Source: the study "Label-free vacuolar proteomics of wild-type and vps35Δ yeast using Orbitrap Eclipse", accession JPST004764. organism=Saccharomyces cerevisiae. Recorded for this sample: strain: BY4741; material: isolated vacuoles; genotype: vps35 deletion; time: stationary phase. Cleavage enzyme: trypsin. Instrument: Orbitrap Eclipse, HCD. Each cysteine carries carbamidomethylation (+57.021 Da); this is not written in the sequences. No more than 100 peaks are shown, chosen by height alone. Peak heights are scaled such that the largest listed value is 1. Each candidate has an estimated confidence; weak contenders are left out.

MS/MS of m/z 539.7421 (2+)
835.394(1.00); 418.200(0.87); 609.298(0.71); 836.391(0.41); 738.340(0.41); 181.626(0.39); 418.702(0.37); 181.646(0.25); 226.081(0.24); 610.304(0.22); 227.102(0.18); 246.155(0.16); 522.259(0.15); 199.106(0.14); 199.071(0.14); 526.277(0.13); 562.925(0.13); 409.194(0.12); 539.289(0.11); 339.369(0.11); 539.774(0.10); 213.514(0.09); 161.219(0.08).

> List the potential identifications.
ENPESFEAR - almost certain

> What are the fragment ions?
internal PE-CO 199.106
b(2)-H2O 226.081
internal PE 227.102
y(2) 246.155
y(7)-H2O++ 409.194
y(7)++ 418.200
y(7)++ iso1 418.702
y(5) 609.298
y(5) iso1 610.304
y(6) 738.340
y(7) 835.394
y(7) iso1 836.391